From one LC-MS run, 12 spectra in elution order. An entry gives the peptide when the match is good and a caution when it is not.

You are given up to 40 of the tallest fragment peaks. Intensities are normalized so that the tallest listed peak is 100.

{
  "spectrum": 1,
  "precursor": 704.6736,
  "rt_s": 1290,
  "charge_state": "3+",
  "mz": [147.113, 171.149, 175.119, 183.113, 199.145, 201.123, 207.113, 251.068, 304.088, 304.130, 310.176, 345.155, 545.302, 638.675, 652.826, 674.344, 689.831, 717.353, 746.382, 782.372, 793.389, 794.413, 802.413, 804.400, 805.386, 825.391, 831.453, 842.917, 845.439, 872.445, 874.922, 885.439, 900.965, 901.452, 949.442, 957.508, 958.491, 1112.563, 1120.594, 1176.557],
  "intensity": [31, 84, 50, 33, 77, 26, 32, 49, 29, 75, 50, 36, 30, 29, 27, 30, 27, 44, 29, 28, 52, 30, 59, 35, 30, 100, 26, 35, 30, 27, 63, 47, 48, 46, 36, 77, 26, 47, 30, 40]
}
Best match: FSQVSEEKNIM(+15.99)QEQLER selected as M+1
Confidence: 0.99
Runners-up: none
Stretches of unproven order: F1-Q3, S5-E6, N9-I10, Q14-E16
Peak assignments: {"175.119": "y1 +R", "545.302": "y4 +QLE", "674.344": "y5 +E", "802.413": "y6 +Q", "949.442": "y7 +M(+15.99)", "1176.557": "y9 +NI", "652.826": "y10 2+ +K", "717.353": "y11 2+ +E", "825.391": "y13 2+ +SE", "874.922": "y14 2+ +V", "885.439": "y7-CH4SO", "1112.563": "y9-CH4SO", "793.389": "y13-CH4SO 2+", "345.155": "b3-H2O", "207.113": "a2"}

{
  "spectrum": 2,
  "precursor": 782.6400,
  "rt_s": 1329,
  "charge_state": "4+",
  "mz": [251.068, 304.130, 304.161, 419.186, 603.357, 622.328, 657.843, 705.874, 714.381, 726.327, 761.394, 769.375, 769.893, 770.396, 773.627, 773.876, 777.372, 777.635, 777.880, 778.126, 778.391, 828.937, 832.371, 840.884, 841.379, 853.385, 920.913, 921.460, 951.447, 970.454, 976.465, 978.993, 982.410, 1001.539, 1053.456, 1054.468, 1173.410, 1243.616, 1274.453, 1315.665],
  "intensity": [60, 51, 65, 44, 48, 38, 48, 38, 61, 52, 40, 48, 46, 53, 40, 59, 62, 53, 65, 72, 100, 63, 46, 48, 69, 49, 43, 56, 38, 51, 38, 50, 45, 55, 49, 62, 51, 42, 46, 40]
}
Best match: QAEQERQEAVDNATQLANQNNGLTQAKR selected as M+2
Confidence: 0.80
Runners-up: Q(+0.98)AEQERQEAVDNATQLANQNNGLTQAKR selected as M+1 (0.05); another sequence or form (0.15)
Deamidation and a 13C precursor both add about 1 Da.
Peak assignments, taking the likeliest candidate: {"603.357": "y5", "1001.539": "y9", "622.328": "y11 2+ +NQ", "657.843": "y12 2+ +A", "714.381": "y13 2+ +L", "828.937": "y15 2+ +TQ", "921.460": "y17 2+ +NA", "978.993": "y18 2+ +D", "705.874": "y13-NH3 2+", "769.893": "y14-NH3 2+", "853.385": "b7-NH3", "982.410": "b8-NH3", "1053.456": "b9-NH3", "726.327": "b13-H2O 2+", "840.884": "b15-H2O 2+", "841.379": "b15-NH3 2+", "1054.468": "b19-NH3 2+", "777.635": "precursor-H2O 4+", "777.880": "precursor-NH3 4+", "770.396": "y14-NH3 2+ M+1", "778.126": "precursor-NH3 4+ M+1"}

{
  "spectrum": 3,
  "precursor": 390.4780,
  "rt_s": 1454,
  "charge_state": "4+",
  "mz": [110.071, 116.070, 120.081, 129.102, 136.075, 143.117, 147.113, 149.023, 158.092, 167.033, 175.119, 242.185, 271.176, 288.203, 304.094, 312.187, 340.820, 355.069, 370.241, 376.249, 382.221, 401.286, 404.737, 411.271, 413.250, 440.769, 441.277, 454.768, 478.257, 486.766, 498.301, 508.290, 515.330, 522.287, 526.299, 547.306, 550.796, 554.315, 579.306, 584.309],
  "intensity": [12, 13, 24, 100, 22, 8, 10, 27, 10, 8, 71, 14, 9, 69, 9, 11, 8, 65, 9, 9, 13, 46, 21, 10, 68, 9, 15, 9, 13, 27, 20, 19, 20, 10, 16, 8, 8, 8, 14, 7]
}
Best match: KLQALRDM(+15.99)ANLLR selected as M+1
Confidence: 0.99
Runners-up: none
Stretches of unproven order: K1-L2, L5-D7
Peak assignments: {"175.119": "y1 +R", "288.203": "y2 +L", "401.286": "y3 +L", "515.330": "y4 +N", "242.185": "b2 +KL", "370.241": "b3 +Q", "441.277": "b4 +A", "413.250": "b7 2+ +LRD", "486.766": "b8 2+ +M(+15.99)", "522.287": "b9 2+ +A", "579.306": "b10 2+ +N", "158.092": "y1-NH3", "271.176": "y2-NH3", "498.301": "y4-NH3", "550.796": "y9-NH3 2+", "404.737": "b7-NH3 2+", "478.257": "b8-NH3 2+"}

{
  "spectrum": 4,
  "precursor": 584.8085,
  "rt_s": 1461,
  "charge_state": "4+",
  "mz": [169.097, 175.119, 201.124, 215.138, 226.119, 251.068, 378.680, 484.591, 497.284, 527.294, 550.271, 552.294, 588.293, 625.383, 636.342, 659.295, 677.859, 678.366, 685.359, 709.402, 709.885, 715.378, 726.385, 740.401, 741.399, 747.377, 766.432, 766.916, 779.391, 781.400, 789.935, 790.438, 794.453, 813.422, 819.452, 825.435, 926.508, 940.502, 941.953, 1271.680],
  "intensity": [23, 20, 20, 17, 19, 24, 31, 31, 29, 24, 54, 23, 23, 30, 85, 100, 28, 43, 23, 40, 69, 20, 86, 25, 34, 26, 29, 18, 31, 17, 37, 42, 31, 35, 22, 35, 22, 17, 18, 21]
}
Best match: KGGESEAPPPIPAYTVDKPQPR selected as M+2
Confidence: 0.90
Runners-up: none
Stretches of unproven order: K1-A7, P10-I11, P12-A13, Y14-V16, P19-P21
Peak assignments: {"175.119": "y1 +R", "497.284": "y4 +PQP", "625.383": "y5 +K", "740.401": "y6 +D", "552.294": "y9 2+ +YTV", "1271.680": "y11 +PA", "636.342": "y11 2+", "741.399": "y13 2+ +PI", "789.935": "y14 2+ +P", "659.295": "b7", "378.680": "b8 2+ +P", "169.097": "b2-NH3", "226.119": "b3-NH3", "790.438": "y14 2+ M+1"}

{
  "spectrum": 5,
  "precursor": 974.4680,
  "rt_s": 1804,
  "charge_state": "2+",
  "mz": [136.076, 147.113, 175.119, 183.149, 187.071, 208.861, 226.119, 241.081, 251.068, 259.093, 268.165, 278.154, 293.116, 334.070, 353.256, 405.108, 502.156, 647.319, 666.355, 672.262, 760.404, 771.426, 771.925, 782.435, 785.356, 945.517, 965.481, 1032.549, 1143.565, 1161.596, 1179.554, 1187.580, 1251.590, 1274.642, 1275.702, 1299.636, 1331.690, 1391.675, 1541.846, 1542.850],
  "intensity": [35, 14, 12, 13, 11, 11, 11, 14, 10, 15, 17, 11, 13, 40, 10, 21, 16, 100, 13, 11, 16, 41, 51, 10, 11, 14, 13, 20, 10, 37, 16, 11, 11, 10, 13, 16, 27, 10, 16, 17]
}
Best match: DCDAPLGIESGKIPNSAMK selected as M+2
Confidence: 0.90
Runners-up: none
Peak assignments: {"147.113": "y1 +K", "278.154": "y2 +M", "647.319": "y6", "760.404": "y7 +I", "945.517": "y9 +GK", "1032.549": "y10 +S", "1161.596": "y11 +E", "1331.690": "y13 +GI", "666.355": "y13 2+", "1541.846": "y15 +PL", "771.426": "y15 2+", "334.070": "b3 +DCD", "405.108": "b4 +A", "502.156": "b5 +P", "672.262": "b7 +LG", "785.356": "b8 +I", "1299.636": "b13", "1143.565": "y11-H2O", "187.071": "DA internal", "268.165": "PLG internal", "771.925": "y15 2+ M+1", "1542.850": "y15 M+1"}

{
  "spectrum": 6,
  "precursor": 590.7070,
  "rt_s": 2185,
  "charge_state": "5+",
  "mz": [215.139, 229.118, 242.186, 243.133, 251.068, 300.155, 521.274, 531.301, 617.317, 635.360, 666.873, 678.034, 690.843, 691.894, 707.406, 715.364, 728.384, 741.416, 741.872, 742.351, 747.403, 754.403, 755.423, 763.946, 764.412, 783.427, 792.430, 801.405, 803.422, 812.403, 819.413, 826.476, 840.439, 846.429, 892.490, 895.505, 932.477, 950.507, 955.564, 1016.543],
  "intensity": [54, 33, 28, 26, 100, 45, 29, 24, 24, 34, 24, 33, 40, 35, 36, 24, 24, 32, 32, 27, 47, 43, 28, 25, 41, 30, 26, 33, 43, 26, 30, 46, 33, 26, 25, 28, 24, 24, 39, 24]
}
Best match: IGELEM(+15.99)EVNEHGIVIEALKGVEPDRR selected as M+1
Confidence: 0.50
Runners-up: IGELEM(+15.99)EVN(+0.98)EHGIVIEALKGVEPDRR (0.05); another sequence or form (0.45)
Deamidation and a 13C precursor both add about 1 Da.
Peak assignments, taking the likeliest candidate: {"635.360": "y11 2+", "691.894": "y12 2+ +I", "741.416": "y13 2+ +V", "826.476": "y15 2+ +GI", "1016.543": "y18 2+ +NEH", "678.034": "y18 3+", "300.155": "b3 +IGE", "950.507": "y17-H2O 2+"}

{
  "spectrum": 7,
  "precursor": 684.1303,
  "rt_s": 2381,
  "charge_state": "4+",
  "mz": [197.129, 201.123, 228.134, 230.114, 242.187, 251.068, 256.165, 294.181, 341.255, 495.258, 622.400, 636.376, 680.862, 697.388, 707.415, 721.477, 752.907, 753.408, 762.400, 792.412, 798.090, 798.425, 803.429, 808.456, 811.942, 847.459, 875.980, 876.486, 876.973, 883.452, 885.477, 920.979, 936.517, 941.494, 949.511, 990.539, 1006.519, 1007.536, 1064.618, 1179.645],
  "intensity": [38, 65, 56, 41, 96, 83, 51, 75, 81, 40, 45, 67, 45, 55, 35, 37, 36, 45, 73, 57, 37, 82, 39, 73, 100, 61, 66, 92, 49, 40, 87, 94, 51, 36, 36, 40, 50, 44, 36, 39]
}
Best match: LKVPPSVNQFTQTLDKQTATQLFK selected as M+1
Confidence: 0.98
Runners-up: none
Stretches of unproven order: L1-K2, P4-S6, T11-Q12, T13-L14, T20-L22, F23-K24
Peak assignments: {"294.181": "y2 +FK", "636.376": "y5 +TQL", "707.415": "y6 +A", "808.456": "y7 +T", "936.517": "y8 +Q", "1064.618": "y9 +K", "1179.645": "y10 +D", "697.388": "y12 2+ +TL", "811.942": "y14 2+ +TQ", "885.477": "y15 2+ +F", "949.511": "y16 2+ +Q", "1006.519": "y17 2+ +N", "798.090": "y21 3+", "242.187": "b2 +LK", "341.255": "b3 +V", "622.400": "b6 +PPS", "752.907": "y13-NH3 2+", "803.429": "y14-NH3 2+", "876.973": "y15-NH3 2+", "197.129": "VP internal", "230.114": "TQ internal", "495.258": "PPSVN internal", "753.408": "y13-NH3 2+ M+1", "798.425": "y21 3+ M+1"}

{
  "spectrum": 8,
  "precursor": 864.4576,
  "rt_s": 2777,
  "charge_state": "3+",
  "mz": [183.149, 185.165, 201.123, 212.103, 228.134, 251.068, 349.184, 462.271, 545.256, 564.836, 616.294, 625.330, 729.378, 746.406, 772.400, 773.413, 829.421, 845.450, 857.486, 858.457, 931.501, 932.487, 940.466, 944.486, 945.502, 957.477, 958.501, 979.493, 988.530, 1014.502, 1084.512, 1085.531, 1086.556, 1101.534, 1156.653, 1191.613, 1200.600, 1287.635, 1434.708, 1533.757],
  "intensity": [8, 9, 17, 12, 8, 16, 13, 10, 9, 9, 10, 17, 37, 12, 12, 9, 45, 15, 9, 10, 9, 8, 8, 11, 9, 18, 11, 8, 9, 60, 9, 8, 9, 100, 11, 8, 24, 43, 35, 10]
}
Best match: KSDVDAIKSLVFSVSGQGFYLSSR selected as M+1
Confidence: 0.99
Runners-up: none
Stretches of unproven order: K1-D5, K8-L10, S22-R24
Peak assignments: {"349.184": "y3 +SSR", "462.271": "y4 +L", "625.330": "y5 +Y", "772.400": "y6 +F", "829.421": "y7 +G", "957.477": "y8 +Q", "1014.502": "y9 +G", "1101.534": "y10 +S", "1200.600": "y11 +V", "1287.635": "y12 +S", "1434.708": "y13 +F", "1533.757": "y14 +V", "931.501": "y17 2+ +KSL", "545.256": "b5", "616.294": "b6 +A", "729.378": "b7 +I", "1156.653": "b11", "1084.512": "y10-NH3", "858.457": "precursor-NH3 3+", "201.123": "SL internal"}

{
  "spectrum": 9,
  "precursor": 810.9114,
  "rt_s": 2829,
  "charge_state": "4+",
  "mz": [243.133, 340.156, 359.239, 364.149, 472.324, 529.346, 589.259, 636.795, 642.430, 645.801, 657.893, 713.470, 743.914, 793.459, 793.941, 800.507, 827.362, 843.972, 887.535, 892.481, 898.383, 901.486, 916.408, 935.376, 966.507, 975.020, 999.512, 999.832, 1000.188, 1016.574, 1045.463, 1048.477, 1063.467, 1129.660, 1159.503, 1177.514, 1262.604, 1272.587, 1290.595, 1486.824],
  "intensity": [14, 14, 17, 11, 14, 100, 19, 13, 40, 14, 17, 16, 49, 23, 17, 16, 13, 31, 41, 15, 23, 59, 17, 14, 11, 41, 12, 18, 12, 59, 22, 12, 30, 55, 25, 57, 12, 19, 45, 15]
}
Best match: EIDESRDAFNLFDTVGDGKIESSAIGLALR selected as M+2
Confidence: 0.99
Runners-up: none
Stretches of unproven order: E1-I2, D3-A8, T14-V15, G16-D17, G18-K19, A28-R30
Peak assignments: {"359.239": "y3 +ALR", "472.324": "y4 +L", "529.346": "y5 +G", "642.430": "y6 +I", "713.470": "y7 +A", "800.507": "y8 +S", "887.535": "y9 +S", "1016.574": "y10 +E", "1129.660": "y11 +I", "657.893": "y13 2+ +GK", "1486.824": "y15 +GD", "743.914": "y15 2+", "843.972": "y17 2+ +TV", "901.486": "y18 2+ +D", "975.020": "y19 2+ +F", "999.512": "y28 3+", "243.133": "b2 +EI", "916.408": "b8", "1063.467": "b9 +F", "1177.514": "b10 +N", "589.259": "b10 2+", "1290.595": "b11 +L", "645.801": "b11 2+", "892.481": "y18-H2O 2+", "966.507": "y19-NH3 2+", "898.383": "b8-H2O", "1045.463": "b9-H2O", "1159.503": "b10-H2O", "1272.587": "b11-H2O", "636.795": "b11-H2O 2+", "1262.604": "a11", "364.149": "FDT internal"}

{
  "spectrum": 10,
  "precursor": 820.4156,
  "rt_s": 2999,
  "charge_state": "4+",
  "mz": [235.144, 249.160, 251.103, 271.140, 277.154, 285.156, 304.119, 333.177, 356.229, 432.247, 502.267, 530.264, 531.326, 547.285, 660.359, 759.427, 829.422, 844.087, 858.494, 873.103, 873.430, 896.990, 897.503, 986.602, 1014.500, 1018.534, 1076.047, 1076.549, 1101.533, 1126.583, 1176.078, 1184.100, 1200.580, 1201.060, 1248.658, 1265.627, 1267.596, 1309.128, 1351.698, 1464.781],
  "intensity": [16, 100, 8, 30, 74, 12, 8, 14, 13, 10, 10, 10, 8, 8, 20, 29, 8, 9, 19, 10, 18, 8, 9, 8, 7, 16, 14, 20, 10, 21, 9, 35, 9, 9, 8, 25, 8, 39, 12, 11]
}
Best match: IYVGNLSYDTDNESLKICFDKVVEVVDAK selected as M+2
Confidence: 0.90
Runners-up: none
Peak assignments: {"333.177": "y3 +DAK", "432.247": "y4 +V", "759.427": "y7 +VEV", "858.494": "y8 +V", "986.602": "y9 +K", "1351.698": "y12 +CFD", "1464.781": "y13 +I", "896.990": "y16 2+ +SLK", "1018.534": "y18 2+ +NE", "1076.047": "y19 2+ +D", "1126.583": "y20 2+ +T", "1184.100": "y21 2+ +D", "1265.627": "y22 2+ +Y", "844.087": "y22 3+", "277.154": "b2 +IY", "547.285": "b5 +VGN", "873.103": "b23 3+", "530.264": "b5-NH3", "1201.060": "b21-H2O 2+", "249.160": "a2", "251.103": "SY internal", "271.140": "VGN internal", "285.156": "GNL internal", "873.430": "b23 3+ M+1", "1076.549": "y19 2+ M+1"}

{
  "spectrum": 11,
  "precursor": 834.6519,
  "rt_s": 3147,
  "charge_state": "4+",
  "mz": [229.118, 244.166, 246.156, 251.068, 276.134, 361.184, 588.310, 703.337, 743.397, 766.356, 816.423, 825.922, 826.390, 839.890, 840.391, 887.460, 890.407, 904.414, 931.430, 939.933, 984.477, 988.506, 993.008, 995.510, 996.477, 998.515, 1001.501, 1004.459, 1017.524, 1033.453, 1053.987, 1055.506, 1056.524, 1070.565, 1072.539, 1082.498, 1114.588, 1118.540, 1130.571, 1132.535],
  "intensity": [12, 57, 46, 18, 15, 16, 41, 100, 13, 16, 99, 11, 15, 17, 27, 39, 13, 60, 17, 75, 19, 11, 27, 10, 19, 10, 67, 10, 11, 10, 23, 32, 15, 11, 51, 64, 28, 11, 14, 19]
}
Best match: VGPETEKIYHDDFFEALDGVANALDNIDAR selected as M+1
Confidence: 0.99
Runners-up: none
Stretches of unproven order: V1-Y9, H10-F13, N26-I27, A29-R30
Peak assignments: {"246.156": "y2 +AR", "361.184": "y3 +D", "588.310": "y5 +NI", "703.337": "y6 +D", "816.423": "y7 +L", "887.460": "y8 +A", "1001.501": "y9 +N", "1072.539": "y10 +A", "1017.524": "b9", "766.356": "b13 2+", "839.890": "b14 2+ +F", "904.414": "b15 2+ +E", "939.933": "b16 2+ +A", "996.477": "b17 2+ +L", "1053.987": "b18 2+ +D", "1082.498": "b19 2+ +G", "840.391": "b23 3+", "984.477": "y9-NH3", "1055.506": "y10-NH3", "229.118": "LD internal"}

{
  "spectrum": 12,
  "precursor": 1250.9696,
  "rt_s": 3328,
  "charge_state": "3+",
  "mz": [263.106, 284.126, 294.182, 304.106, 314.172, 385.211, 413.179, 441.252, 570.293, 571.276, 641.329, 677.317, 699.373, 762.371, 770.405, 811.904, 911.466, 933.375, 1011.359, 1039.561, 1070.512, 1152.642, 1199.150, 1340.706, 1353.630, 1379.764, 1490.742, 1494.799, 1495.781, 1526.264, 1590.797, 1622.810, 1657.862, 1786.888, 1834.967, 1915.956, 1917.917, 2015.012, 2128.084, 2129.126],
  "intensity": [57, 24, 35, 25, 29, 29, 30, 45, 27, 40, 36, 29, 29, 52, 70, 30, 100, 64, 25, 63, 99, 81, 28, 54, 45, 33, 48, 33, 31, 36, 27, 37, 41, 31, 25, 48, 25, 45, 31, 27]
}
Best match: LEAAADKAGGGEPADLGVIVEEYDQVLKGNVAEFFK selected as M+1
Confidence: 0.99
Runners-up: none
Stretches of unproven order: L1-A3, A5-D6, G9-E12, P13-D15, L16-G17, Q25-V26, G29-V31, F35-K36
Peak assignments: {"294.182": "y2 +FK", "441.252": "y3 +F", "570.293": "y4 +E", "641.329": "y5 +A", "911.466": "y8 +GNV", "1039.561": "y9 +K", "1152.642": "y10 +L", "1379.764": "y12 +QV", "1494.799": "y13 +D", "1657.862": "y14 +Y", "1786.888": "y15 +E", "1915.956": "y16 +E", "2015.012": "y17 +V", "2128.084": "y18 +I", "1199.150": "y21 2+ +LGV", "1340.706": "y24 2+ +PAD", "1490.742": "y28 2+", "1526.264": "y29 2+ +A", "314.172": "b3 +LEA", "385.211": "b4 +A", "571.276": "b6 +AD", "699.373": "b7 +K", "770.405": "b8 +A", "1070.512": "b12", "1353.630": "b15 +PAD", "677.317": "b15 2+", "762.371": "b17 2+ +LG", "1622.810": "b18 +V", "811.904": "b18 2+", "1834.967": "b20 +IV", "1590.797": "b32 2+", "284.126": "GEP internal"}

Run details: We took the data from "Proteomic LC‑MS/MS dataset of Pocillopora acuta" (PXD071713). The biological source of the sample is Pocillopora acuta. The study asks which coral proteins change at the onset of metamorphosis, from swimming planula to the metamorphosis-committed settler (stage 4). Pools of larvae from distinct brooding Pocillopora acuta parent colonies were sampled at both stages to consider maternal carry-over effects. Pools of 10 larvae extracted with TFA and neutralised with Tris, reduced (TCEP), alkylated (chloroacetamide), trypsin-digested and C18-desalted. NanoLC on CSH C18 with a 45 min gradient, Q Exactive HF, positive ESI, Top20 DDA. Recorded for this sample: material: whole larvae (pool of 10); time: planula larva. Protein cleavage by trypsin. Fragmentation: HCD; instrument: Q Exactive HF.